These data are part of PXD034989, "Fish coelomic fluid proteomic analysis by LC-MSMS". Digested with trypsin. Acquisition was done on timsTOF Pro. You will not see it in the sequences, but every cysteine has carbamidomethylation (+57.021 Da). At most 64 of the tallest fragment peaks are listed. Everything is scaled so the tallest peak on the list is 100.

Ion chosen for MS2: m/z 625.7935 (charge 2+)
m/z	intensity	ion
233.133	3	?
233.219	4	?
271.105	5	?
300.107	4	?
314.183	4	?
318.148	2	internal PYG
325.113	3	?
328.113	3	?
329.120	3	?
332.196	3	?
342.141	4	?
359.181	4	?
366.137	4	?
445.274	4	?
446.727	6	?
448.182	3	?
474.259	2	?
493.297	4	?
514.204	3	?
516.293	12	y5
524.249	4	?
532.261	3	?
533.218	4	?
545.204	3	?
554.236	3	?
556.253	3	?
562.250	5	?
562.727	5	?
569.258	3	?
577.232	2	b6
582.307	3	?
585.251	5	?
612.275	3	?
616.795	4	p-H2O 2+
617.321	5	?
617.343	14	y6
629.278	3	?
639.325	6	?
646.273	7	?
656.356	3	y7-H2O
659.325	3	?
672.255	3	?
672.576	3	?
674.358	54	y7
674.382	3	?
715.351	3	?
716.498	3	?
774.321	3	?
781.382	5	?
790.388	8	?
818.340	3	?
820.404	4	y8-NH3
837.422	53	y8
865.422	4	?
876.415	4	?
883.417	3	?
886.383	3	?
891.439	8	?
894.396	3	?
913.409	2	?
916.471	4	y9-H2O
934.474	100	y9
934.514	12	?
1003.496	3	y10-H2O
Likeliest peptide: DGGSPYGTGGNLR [high]
Modifications: none | Chemical formula: C51H79N17O20 | Precursor error: +3.0 ppm | Matched intensity: 56% | Source protein: Ribonuclease A-domain domain-containing protein (A0A8C9YYJ8) | Precursor neutral mass: 1249.572 Da